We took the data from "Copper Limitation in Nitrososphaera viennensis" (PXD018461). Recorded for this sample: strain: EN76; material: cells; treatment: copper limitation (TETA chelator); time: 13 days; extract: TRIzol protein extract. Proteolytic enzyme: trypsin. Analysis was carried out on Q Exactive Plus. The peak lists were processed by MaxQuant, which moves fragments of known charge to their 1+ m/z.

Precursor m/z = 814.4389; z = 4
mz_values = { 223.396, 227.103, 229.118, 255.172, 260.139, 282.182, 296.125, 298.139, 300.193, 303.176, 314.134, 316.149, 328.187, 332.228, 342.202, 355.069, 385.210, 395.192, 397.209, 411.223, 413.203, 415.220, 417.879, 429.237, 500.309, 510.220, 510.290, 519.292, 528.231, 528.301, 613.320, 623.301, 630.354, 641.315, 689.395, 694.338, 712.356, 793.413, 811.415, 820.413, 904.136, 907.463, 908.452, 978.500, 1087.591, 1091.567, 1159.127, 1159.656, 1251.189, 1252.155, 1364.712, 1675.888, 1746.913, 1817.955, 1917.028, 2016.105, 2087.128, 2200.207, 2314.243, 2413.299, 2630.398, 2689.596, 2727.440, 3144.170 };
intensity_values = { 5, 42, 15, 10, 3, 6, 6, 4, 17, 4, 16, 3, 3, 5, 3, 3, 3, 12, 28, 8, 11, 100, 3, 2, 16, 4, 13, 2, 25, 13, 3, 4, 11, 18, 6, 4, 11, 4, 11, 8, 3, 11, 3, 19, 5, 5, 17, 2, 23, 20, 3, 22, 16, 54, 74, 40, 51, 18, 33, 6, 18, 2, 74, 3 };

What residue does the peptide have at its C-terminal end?
That is lysine (K).

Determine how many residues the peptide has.
31 amino acid residues.

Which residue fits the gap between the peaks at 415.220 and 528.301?
Spacing 113.081 -> leucine or isoleucine (L/I), residue mass 113.084.

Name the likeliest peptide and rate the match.
SVLDIPESVDLAVVAAPSRFTPAVMEEVGKK - confident

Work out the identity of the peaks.
b4 (415.22), y26 (2727.44), y18 (1917.03), y17 (1817.96), y20 (2087.13), PE internal (227.10), y19 (2016.11), b4-H2O (397.21), PESVD internal (528.23), y24(2+) (1251.19), y15 (1675.89), PESVDL internal (641.32), y21 (2200.21), y25 (2630.40), b3 (300.19), a5 (500.31), PES internal (314.13), y16 (1746.91), LD internal (229.12), b5-H2O (510.29), b5 (528.30), PESV internal (413.20), y7 (820.41), PES-H2O internal (296.13), y6 (689.40), b3-H2O (282.18), y10 (1087.59), y3 (332.23), ESV-H2O internal (298.14), VLD internal (328.19), LDI internal (342.20), ESV internal (316.15)